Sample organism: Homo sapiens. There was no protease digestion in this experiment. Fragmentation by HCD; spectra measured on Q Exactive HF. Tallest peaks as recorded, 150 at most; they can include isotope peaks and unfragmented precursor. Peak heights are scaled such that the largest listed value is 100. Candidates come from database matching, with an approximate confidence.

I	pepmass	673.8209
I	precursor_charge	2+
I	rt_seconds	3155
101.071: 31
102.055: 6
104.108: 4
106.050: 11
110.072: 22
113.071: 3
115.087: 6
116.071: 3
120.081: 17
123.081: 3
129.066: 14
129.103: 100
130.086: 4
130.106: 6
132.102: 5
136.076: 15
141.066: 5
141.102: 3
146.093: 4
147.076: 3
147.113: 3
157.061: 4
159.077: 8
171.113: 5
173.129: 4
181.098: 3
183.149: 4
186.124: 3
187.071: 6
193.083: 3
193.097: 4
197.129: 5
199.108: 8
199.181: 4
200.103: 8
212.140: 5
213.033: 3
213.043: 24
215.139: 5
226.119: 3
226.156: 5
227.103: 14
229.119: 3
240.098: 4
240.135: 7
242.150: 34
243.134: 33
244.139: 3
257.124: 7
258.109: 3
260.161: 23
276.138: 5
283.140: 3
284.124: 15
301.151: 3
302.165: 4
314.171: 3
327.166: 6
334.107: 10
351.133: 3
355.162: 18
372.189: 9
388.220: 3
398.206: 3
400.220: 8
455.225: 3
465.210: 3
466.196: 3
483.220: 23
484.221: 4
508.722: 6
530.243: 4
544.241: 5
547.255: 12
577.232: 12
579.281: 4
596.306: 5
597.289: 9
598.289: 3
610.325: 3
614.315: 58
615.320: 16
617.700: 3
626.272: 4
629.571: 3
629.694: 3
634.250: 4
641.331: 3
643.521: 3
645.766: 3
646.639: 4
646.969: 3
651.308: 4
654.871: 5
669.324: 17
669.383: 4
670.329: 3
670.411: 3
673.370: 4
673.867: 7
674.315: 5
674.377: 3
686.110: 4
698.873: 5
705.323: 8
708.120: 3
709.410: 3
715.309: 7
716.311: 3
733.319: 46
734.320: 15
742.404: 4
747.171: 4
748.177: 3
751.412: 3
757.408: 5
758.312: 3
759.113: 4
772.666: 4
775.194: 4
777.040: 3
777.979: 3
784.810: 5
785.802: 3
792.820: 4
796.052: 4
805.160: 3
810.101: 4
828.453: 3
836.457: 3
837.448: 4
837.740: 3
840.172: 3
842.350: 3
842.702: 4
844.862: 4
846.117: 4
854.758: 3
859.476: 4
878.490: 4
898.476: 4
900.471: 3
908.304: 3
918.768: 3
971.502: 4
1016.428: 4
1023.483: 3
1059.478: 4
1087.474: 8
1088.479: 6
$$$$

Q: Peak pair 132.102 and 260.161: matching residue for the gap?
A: Difference 128.059, in line with glutamine (Q) (residue mass 128.059).

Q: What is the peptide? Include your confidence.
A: GEM(ox)KDGVPEGAQL
P(correct): 0.99
Next best: nothing close

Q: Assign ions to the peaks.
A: imm. Q (101.071), imm. E (102.055), y1 (132.102), a2 (159.077), b2 (187.071), int(EGA-H2O) (240.098), y2-H2O (242.150), y2-NH3 (243.134), y2-NH3 isotope (244.139), int(GAQ) (257.124), int(EGA) (258.109), y2 (260.161), int(PEG) (284.124), int(KDG) (301.151), y3-NH3 (314.171), b3 (334.107), int(PEGA) (355.162), y4 (388.220), b4-CH4SO (398.206), int(KDGV) (400.220), int(PEGAQ) (483.220), int(PEGAQ) isotope (484.221), b10^2+ (508.722), b11^2+ (544.241), b5 (577.232), y6-H2O (596.306), y6-NH3 (597.289), y6-NH3 isotope (598.289), y6 (614.315), y6 isotope (615.320), b6 (634.250), b7-CH4SO (669.324), b7-CH4SO isotope (670.329), a7 (705.323), b7-H2O (715.309), b7-H2O isotope (716.311), b7 (733.319), b7 isotope (734.320), b10 (1016.428), a11 (1059.478), b11 (1087.474), b11 isotope (1088.479)

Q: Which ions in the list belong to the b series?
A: b2, b3, b5, b6, b7, b10 and b11.

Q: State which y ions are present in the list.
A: y1, y2, y4 and y6.

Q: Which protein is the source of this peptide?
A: Y-box-binding protein 3 (YBX3, P16989), residues 265 to 277.

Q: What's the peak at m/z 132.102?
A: m/z 132.102 is y1: the last residue (L), charge 1+.